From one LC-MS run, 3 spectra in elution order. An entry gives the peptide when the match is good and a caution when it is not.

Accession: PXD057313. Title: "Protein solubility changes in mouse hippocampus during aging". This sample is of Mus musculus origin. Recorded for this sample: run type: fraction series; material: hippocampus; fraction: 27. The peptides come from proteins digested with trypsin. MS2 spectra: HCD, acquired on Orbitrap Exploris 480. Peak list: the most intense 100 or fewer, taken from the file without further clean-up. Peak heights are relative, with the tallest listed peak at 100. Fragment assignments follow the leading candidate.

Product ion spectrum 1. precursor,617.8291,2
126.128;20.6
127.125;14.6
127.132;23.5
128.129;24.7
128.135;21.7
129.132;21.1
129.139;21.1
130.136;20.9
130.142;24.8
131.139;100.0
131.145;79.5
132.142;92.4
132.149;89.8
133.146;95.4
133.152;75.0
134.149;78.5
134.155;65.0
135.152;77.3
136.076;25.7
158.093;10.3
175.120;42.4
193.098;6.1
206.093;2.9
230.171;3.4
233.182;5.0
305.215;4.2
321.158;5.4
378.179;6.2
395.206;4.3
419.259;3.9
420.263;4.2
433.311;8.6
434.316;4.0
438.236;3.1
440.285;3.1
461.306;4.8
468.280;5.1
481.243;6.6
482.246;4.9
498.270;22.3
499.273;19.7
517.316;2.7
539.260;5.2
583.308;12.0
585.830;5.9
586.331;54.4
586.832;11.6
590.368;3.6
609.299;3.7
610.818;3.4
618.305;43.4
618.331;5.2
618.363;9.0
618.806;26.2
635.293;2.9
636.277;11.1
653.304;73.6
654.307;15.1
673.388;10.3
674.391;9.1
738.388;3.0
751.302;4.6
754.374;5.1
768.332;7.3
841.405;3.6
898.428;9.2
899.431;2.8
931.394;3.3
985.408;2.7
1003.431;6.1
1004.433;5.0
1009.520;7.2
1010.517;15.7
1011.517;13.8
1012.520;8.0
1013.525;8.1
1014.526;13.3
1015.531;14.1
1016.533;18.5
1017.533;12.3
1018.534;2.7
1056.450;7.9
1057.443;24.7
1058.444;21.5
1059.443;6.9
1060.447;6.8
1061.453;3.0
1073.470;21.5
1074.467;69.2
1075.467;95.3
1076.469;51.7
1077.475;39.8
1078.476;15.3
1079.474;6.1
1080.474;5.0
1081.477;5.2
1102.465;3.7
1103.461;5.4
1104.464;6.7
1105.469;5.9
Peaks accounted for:
  131.139 reporter ion
  133.146 reporter ion
  132.142 reporter ion
  132.149 reporter ion
  131.145 reporter ion
  134.149 reporter ion
  135.152 reporter ion
  133.152 reporter ion
  134.155 reporter ion
  175.120 y1
  130.142 reporter ion
  128.129 reporter ion
  127.132 reporter ion
  498.270 y4
  128.135 reporter ion
  129.132 reporter ion
  129.139 reporter ion
  130.136 reporter ion
  126.128 reporter ion
  127.125 reporter ion
  158.093 y1-NH3
  673.388 b4-CH4SO
  674.391 b4-CH4SO isotope
  433.311 a2
  481.243 y4-NH3
  585.830 precursor-CH4SO++
  461.306 b2
  305.215 intact tag
  434.316 a2 isotope
  609.299 y5-H2O
Hits:
1. [TMTpro]-GVM[Oxidation]EPPER (highly likely)
Likely also present: [TMTpro]-YDNGSGYR, charge 2, m/z 618.31; its peaks: y3 395.206, y5 539.260, b2 583.308, y6 653.304, b4 754.374, y7 768.332, b5 841.405, b6 898.428

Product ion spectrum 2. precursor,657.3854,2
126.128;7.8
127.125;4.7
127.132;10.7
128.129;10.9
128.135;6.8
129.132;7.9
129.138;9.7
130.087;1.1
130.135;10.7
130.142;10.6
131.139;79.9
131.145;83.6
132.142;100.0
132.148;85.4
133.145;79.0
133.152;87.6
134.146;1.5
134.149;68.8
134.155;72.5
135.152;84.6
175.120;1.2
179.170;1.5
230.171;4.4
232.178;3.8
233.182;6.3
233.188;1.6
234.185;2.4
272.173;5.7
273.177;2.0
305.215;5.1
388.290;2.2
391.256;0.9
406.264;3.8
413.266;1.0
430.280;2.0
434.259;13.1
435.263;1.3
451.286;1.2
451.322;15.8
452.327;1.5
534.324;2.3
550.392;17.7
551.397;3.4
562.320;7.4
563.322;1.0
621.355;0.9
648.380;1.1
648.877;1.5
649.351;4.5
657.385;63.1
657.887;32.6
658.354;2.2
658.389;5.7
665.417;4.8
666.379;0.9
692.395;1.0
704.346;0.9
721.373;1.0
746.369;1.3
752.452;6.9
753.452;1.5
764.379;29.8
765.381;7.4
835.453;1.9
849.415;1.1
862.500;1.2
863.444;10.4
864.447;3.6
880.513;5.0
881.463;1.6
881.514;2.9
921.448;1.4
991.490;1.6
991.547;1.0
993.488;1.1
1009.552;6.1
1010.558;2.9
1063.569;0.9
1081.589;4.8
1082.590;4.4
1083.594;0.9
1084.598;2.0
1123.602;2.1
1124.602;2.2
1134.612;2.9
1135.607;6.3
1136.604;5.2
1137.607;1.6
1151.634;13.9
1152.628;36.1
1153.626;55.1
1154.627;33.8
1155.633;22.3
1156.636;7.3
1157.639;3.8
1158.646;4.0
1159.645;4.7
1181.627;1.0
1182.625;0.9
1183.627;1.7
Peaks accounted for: none made
Hits: unidentified

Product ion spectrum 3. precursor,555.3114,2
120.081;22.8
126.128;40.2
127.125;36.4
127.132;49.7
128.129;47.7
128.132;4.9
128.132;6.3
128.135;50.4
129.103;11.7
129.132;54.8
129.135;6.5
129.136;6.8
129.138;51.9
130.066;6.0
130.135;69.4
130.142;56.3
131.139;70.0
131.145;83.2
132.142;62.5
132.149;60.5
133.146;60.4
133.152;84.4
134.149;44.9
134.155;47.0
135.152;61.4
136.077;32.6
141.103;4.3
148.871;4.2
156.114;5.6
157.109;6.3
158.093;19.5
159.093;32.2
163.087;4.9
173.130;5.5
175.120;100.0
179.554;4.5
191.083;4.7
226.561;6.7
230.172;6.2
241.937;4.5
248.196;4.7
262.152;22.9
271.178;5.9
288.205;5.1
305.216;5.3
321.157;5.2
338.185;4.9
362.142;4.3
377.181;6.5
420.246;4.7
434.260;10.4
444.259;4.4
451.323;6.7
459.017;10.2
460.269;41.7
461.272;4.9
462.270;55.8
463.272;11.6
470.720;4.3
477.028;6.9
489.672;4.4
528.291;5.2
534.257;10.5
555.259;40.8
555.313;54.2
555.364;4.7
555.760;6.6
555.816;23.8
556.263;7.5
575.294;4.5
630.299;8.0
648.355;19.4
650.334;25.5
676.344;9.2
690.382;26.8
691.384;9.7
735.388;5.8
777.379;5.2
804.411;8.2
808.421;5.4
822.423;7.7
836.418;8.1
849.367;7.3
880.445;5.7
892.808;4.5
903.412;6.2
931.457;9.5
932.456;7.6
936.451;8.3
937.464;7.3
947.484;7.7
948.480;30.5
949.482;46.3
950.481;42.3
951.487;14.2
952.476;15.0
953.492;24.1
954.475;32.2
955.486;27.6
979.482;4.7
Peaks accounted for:
  175.120 y1
  133.152 reporter ion
  131.145 reporter ion
  131.139 reporter ion
  130.135 reporter ion
  132.142 reporter ion
  135.152 reporter ion
  132.149 reporter ion
  133.146 reporter ion
  130.142 reporter ion
  462.270 y4
  129.132 reporter ion
  555.313 precursor++
  129.138 reporter ion
  128.135 reporter ion
  127.132 reporter ion
  128.129 reporter ion
  134.155 reporter ion
  134.149 reporter ion
  126.128 reporter ion
  127.125 reporter ion
  690.382 y6
  555.816 precursor++ isotope
  158.093 y1-NH3
  648.355 b3
  463.272 y4 isotope
  691.384 y6 isotope
  804.411 b5-H2O
  822.423 b5
  129.136 reporter ion
  129.135 reporter ion
  128.132 reporter ion
  157.109 y1-H2O
  271.178 y2-NH3
  735.388 b4
  305.216 intact tag
  288.205 y2
  128.132 reporter ion
  420.246 b1
  444.259 y4-H2O
Hits:
1. [TMTpro]-DLDSSLR (more likely than not)